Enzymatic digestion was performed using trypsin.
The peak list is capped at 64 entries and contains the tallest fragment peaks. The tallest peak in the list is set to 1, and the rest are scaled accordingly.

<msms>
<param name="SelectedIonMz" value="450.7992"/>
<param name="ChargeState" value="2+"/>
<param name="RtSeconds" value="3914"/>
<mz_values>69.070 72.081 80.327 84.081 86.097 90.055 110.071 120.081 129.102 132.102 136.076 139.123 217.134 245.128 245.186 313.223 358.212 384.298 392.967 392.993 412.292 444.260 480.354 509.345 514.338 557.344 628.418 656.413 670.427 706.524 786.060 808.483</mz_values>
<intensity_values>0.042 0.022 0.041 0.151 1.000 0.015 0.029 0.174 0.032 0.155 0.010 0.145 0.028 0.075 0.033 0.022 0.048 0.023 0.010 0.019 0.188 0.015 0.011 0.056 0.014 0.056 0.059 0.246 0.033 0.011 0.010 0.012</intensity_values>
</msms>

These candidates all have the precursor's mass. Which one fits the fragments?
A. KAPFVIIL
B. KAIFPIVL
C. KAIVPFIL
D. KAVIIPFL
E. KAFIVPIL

C fits best. Matches among the b and y ions: 4 for A, 4 for B, 6 for C, 2 for D and 3 for E.

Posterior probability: 99%
Peak identities:
86.097,immonium L/I
656.413,b6
412.292,b4
120.081,immonium F
132.102,y1
84.081,immonium K-NH3
245.128,PF internal
628.418,a6
509.345,b5
358.212,PFI internal
245.186,y2
217.134,PF-CO internal
384.298,a4
72.081,immonium V
313.223,b3